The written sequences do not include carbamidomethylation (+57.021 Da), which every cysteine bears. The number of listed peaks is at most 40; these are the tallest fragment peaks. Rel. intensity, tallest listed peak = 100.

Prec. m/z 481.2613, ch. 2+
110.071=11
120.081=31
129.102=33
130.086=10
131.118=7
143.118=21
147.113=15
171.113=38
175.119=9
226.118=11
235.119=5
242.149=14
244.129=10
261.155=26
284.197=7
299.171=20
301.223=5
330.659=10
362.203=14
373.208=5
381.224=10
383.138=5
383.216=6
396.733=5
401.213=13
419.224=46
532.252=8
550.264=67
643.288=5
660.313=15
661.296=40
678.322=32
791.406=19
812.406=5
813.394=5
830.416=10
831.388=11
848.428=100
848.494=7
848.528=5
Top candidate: IGLQMGTNK
Estimated probability: 99%
Also possible: nothing close
Modified residues: none; Explained intensity: 80%; Backbone bonds with an ion: 8 of 8; Neutral mass: 960.508 Da; Order not shown by the fragments: none
Annotated peaks: 848.428 (y8) | 550.264 (y5) | 419.224 (y4) | 661.296 (y6-NH3) | 171.113 (b2) | 129.102 (y1-H2O) | 678.322 (y6) | 261.155 (y2) | 143.118 (a2) | 299.171 (int(GLQ)) | 791.406 (y7) | 660.313 (y6-H2O) | 147.113 (y1) | 362.203 (y3) | 242.149 (int(LQ)) | 401.213 (y4-H2O) | 130.086 (y1-NH3) | 830.416 (y8-H2O) | 330.659 (y6-H2O^2) | 244.129 (y2-NH3) | 532.252 (y5-H2O) | 284.197 (b3)

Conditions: Source organism: Homo sapiens. Sample conditions: clinical group: histologically normal; time: adult; material: CD8+ T cells; extract: basic reversed-phase peptide fractionation; method: basic reversed-phase fractionation, LTQ Orbitrap Elite; fraction: 14. Tandem mass spectra were obtained by HCD.